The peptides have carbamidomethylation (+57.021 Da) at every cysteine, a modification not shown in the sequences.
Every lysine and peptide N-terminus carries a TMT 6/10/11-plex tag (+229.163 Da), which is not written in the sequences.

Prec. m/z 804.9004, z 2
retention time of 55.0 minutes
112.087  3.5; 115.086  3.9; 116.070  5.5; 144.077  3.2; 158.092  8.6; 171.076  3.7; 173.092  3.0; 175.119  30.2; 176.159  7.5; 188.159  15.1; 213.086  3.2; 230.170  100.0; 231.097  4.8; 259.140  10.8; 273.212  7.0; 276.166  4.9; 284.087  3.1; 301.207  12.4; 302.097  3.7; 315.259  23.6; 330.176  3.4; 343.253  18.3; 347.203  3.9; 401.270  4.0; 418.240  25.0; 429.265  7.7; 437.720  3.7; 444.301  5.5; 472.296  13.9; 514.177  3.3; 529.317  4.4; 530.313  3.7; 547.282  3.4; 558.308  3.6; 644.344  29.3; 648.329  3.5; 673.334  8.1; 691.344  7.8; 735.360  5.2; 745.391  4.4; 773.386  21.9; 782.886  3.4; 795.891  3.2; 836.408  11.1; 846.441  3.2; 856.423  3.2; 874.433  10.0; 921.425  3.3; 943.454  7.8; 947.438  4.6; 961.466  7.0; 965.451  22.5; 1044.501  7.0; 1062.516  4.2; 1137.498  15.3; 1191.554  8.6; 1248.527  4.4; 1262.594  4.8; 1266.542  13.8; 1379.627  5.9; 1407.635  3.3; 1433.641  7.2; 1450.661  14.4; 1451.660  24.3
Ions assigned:
* 112.087 = immonium R-NH3
* 158.092 = y1-NH3+
* 173.092 = AT internal
* 175.119 = y1+
* 213.086 = ET-H2O internal
* 230.170 = tag ion
* 231.097 = ET internal
* 259.140 = y2-NH3+
* 276.166 = y2+
* 284.087 = EGD-H2O internal
* 302.097 = EGD internal
* 315.259 = a1+
* 330.176 = y3-NH3+
* 343.253 = b1+
* 347.203 = y3+
* 418.240 = y4+
* 444.301 = a2+
* 472.296 = b2+
* 529.317 = b3+
* 547.282 = y5+
* 644.344 = b4+
* 648.329 = y6+
* 735.360 = y7+
* 745.391 = a5+
* 773.386 = b5+
* 795.891 = prec-H2O++
* 836.408 = y8+
* 846.441 = a6+
* 856.423 = b6-H2O+
* 874.433 = b6+
* 943.454 = b7-H2O+
* 947.438 = y9-H2O+
* 961.466 = b7+
* 965.451 = y9+
* 1044.501 = b8-H2O+
* 1062.516 = b8+
* 1137.498 = y11+
* 1191.554 = b9+
* 1248.527 = y12-H2O+
* 1262.594 = b10+
* 1266.542 = y12+
Best hit: IEGDETSTEAATR
Confidence: 0.99
Modified residues: only the fixed ones; Precursor error: +1.3 ppm; Intensity explained: 74%; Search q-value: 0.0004; Protein: DNA-directed RNA polymerases I, II, and III subunit RPABC3 (POLR2H, P52434); Location: 99-111; Taxon: Homo sapiens; Measured neutral mass: 1607.786 Da; Residues the ladder does not order: none

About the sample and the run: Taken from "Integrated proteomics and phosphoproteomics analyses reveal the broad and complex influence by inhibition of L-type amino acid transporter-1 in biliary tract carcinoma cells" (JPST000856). The sample was obtained from Homo sapiens. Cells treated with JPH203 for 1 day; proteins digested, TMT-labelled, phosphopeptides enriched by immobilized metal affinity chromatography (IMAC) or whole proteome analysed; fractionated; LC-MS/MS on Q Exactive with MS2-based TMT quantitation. Sample conditions: strain: KKU-100; material: biliary tract cancer cells; extract: whole proteome. Protease used: trypsin. Instrument = Q Exactive.